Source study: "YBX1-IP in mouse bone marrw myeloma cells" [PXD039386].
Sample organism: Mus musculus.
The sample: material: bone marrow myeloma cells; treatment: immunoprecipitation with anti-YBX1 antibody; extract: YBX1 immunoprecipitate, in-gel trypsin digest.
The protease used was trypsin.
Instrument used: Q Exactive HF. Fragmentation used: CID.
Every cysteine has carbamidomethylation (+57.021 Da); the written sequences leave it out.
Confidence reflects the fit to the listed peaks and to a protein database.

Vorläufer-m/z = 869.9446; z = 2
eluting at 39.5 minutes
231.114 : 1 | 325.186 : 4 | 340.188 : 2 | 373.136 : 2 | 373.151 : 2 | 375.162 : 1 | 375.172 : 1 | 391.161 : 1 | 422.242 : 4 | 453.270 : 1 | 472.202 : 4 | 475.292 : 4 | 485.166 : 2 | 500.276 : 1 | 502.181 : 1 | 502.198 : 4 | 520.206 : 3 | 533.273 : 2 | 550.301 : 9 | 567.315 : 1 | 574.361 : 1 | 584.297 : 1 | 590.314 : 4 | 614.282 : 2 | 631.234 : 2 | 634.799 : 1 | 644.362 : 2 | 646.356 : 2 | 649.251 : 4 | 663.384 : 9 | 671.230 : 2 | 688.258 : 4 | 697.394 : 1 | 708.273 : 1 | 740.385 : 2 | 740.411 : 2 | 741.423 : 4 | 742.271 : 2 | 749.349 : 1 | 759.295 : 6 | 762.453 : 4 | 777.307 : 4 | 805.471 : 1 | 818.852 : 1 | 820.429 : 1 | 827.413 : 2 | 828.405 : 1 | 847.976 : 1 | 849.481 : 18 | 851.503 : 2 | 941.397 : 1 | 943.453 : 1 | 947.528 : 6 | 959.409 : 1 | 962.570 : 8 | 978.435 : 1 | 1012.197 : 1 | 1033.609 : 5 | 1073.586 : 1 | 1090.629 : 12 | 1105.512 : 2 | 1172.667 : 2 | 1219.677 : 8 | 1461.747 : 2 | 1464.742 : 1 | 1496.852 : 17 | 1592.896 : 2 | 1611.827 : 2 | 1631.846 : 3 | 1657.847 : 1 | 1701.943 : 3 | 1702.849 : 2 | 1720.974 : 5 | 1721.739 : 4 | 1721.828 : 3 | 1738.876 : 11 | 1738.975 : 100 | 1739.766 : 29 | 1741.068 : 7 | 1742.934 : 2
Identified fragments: 373.136 (internal NEE) | 373.151 (b3-H2O) | 391.161 (b3) | 422.242 (y3) | 502.198 (b4-H2O) | 520.206 (b4) | 533.273 (y4-NH3) | 550.301 (y4) | 631.234 (b5-H2O) | 646.356 (y5-NH3) | 649.251 (b5) | 663.384 (y5) | 688.258 (b6-H2O) | 759.295 (b7-H2O) | 762.453 (y6) | 777.307 (b7) | 849.481 (y7) | 959.409 (b9-H2O) | 962.570 (y8) | 1033.609 (y9) | 1090.629 (y10) | 1219.677 (y11) | 1738.876 (precursor)
Candidate: EFNEEGALSVLQQFK (confidence 99%)
Modifications: none
Elemental formula: C78H119N19O26
Calculated monoisotopic mass: 1737.8574 Da
Precursor error: +9.9 ppm
Intensity explained: 33%
Bonds covered: 10 of 14
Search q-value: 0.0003
Precursor neutral mass: 1737.875 Da
Order not fixed by the main ion series: E1-N3, Q13-K15